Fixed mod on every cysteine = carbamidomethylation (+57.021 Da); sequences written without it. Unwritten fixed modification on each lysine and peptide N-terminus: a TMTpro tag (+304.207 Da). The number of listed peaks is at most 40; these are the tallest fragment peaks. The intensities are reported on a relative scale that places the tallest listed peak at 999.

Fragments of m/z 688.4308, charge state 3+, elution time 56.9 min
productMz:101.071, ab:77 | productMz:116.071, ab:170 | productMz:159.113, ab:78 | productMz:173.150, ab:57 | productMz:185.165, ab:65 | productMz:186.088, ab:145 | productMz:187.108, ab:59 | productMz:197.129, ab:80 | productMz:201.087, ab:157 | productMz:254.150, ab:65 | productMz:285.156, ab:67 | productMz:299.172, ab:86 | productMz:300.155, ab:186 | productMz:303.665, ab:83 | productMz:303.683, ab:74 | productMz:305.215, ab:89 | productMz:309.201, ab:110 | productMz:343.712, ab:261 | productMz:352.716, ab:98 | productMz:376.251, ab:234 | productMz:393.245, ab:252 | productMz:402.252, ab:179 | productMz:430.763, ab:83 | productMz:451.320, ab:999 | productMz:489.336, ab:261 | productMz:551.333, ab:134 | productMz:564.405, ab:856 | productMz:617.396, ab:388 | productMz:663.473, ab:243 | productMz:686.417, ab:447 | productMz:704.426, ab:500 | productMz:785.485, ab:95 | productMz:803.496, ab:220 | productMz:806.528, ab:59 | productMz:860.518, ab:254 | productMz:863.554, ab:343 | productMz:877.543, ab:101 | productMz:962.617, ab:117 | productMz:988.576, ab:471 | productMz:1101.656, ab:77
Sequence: ALQSVGQIVGE(me)VLK [90%]
Modified residues: methylation on E11
Calculated mass: 2062.2647 Da
Precursor mass error: +2.8 ppm
Share of listed intensity explained: 78%
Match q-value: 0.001
Protein: 26S proteasome regulatory subunit 10B (PSMC6, P62333)
Residues: 49-62
Precursor neutral mass: 2062.271 Da
Order taken from the database: none
Fragment annotation: 101.071 -> Q immonium; 159.113 -> int. SV-CO; 186.088 -> int. GQ; 187.108 -> int. SV; 201.087 -> int. GE(me); 285.156 -> int. VGQ; 299.172 -> int. GQI; 300.155 -> int. VGE(me); 305.215 -> intact tag; 376.251 -> b1; 451.320 -> y1; 489.336 -> b2; 564.405 -> y2; 617.396 -> b3; 663.473 -> y3; 686.417 -> b4-H2O; 704.426 -> b4; 785.485 -> b5-H2O; 803.496 -> b5; 806.528 -> y4; 860.518 -> b6; 863.554 -> y5; 962.617 -> y6; 988.576 -> b7; 1101.656 -> b8

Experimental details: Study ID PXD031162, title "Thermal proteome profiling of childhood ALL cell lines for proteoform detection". Species: Homo sapiens. The sample was digested using trypsin. Acquisition details: instrument Q Exactive HF, fragmentation HCD.